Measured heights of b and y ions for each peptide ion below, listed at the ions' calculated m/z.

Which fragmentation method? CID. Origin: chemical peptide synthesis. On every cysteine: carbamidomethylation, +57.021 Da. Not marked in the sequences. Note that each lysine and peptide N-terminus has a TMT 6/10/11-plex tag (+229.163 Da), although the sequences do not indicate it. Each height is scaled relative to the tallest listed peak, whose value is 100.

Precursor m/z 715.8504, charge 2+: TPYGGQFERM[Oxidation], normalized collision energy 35
> 331.218 | 80 <b(1)>
> 633.327 | 40 <b(9) 2+>
> 833.435 | 20 <b(6)>
> 1100.483 | 100 <y(9)>
> 1109.547 | 40 <b(8)>

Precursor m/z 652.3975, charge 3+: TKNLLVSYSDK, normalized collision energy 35
> 331.218 | 2 <b(1)>
> 344.742 | 1 <b(2) 2+>
> 376.276 | 31 <y(1)>
> 401.763 | 12 <b(3) 2+>
> 458.305 | 31 <b(4) 2+>
> 491.303 | 9 <y(2)>
> 514.847 | 98 <b(5) 2+>
> 564.381 | 100 <b(6) 2+>
> 577.337 | 3 <y(8) 2+>
> 578.335 | 31 <y(3)>
> 607.897 | 49 <b(7) 2+>
> 634.358 | 11 <y(9) 2+>
> 688.476 | 2 <b(2)>
> 689.429 | 11 <b(8) 2+>
> 732.945 | 8 <b(9) 2+>
> 741.398 | 21 <y(4)>
> 790.458 | 39 <b(10) 2+>
> 802.519 | 1 <b(3)>
> 812.987 | 4 <y(10) 2+>
> 828.430 | 53 <y(5)>
> 915.603 | 3 <b(4)>
> 927.498 | 26 <y(6)>
> 1028.687 | 4 <b(5)>
> 1040.583 | 5 <y(7)>
> 1127.755 | 3 <b(6)>

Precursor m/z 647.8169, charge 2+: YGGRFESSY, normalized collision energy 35
> 182.081 | 2 <y(1)>
> 269.113 | 11 <y(2)>
> 332.192 | 28 <b(4) 2+>
> 356.145 | 3 <y(3)>
> 393.234 | 19 <b(1)>
> 394.682 | 3 <y(6) 2+>
> 405.727 | 9 <b(5) 2+>
> 450.255 | 6 <b(2)>
> 451.704 | 2 <y(8) 2+>
> 470.248 | 100 <b(6) 2+>
> 485.188 | 1 <y(4)>
> 507.276 | 9 <b(3)>
> 513.764 | 23 <b(7) 2+>
> 557.280 | 60 <b(8) 2+>
> 632.256 | 2 <y(5)>
> 663.378 | 6 <b(4)>
> 788.357 | 2 <y(6)>
> 810.446 | 1 <b(5)>
> 845.379 | 7 <y(7)>
> 902.400 | 45 <y(8)>
> 939.489 | 4 <b(6)>
> 1026.521 | 2 <b(7)>
> 1113.553 | 2 <b(8)>

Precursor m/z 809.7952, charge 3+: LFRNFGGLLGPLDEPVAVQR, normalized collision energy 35
> 303.178 | 3 <y(2)>
> 323.716 | 2 <b(3) 2+>
> 335.206 | 2 <y(6) 2+>
> 343.254 | 3 <b(1)>
> 380.737 | 1 <b(4) 2+>
> 402.246 | 3 <y(3)>
> 473.283 | 9 <y(4)>
> 482.782 | 3 <b(6) 2+>
> 490.323 | 2 <b(2)>
> 511.293 | 18 <b(7) 2+>
> 562.309 | 9 <y(10) 2+>
> 567.835 | 47 <b(8) 2+>
> 572.352 | 5 <y(5)>
> 590.820 | 3 <y(11) 2+>
> 624.377 | 40 <b(9) 2+>
> 646.424 | 2 <b(3)>
> 647.362 | 1 <y(12) 2+>
> 652.887 | 70 <b(10) 2+>
> 669.404 | 100 <y(6)>
> 701.414 | 16 <b(11) 2+>
> 757.956 | 27 <b(12) 2+>
> 760.467 | 2 <b(4)>
> 760.925 | 1 <y(15) 2+>
> 798.447 | 62 <y(7)>
> 815.469 | 66 <b(13) 2+>
> 879.991 | 54 <b(14) 2+>
> 907.535 | 2 <b(5)>
> 913.474 | 46 <y(8)>
> 928.517 | 4 <b(15) 2+>
> 964.557 | 5 <b(6)>
> 969.531 | 3 <y(18) 2+>
> 978.051 | 12 <b(16) 2+>
> 1013.570 | 23 <b(17) 2+>
> 1021.578 | 8 <b(7)>
> 1026.558 | 13 <y(9)>
> 1043.066 | 14 <y(19) 2+>
> 1063.104 | 11 <b(18) 2+>
> 1123.611 | 32 <y(10)>
> 1127.133 | 13 <b(19) 2+>
> 1134.662 | 28 <b(8)>
> 1180.632 | 41 <y(11)>
> 1247.746 | 28 <b(9)>
> 1293.716 | 7 <y(12)>
> 1304.768 | 24 <b(10)>
> 1629.931 | 2 <b(13)>
> 1758.974 | 1 <b(14)>